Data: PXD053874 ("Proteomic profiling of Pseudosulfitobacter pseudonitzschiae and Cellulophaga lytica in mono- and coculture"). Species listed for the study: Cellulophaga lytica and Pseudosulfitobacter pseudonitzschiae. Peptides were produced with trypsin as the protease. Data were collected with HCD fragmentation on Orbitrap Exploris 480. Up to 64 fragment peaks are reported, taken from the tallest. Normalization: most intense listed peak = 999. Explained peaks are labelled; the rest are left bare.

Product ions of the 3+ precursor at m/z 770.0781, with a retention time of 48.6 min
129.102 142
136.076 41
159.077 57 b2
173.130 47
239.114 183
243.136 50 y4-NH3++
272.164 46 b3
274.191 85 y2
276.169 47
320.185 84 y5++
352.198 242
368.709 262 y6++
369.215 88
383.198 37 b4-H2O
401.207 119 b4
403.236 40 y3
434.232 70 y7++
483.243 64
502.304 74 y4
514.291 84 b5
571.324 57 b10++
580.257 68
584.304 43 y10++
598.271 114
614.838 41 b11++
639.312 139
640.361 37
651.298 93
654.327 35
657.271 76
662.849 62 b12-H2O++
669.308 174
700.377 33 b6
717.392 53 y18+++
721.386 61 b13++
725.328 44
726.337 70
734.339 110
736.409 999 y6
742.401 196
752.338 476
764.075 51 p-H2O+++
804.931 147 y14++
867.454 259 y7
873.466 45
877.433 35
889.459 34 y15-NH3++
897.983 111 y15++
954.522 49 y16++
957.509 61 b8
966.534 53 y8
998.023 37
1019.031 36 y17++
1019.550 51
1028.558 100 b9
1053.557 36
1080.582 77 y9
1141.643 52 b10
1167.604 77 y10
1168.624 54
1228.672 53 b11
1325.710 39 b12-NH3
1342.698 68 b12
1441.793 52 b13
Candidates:
* SALELWKEALSNVMPHVEVR (confidence 0.99)
Calculated mass: 2307.2045 Da
Explained intensity: 57%
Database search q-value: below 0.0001
Species: Cellulophaga lytica
Observed mass: 2307.212 Da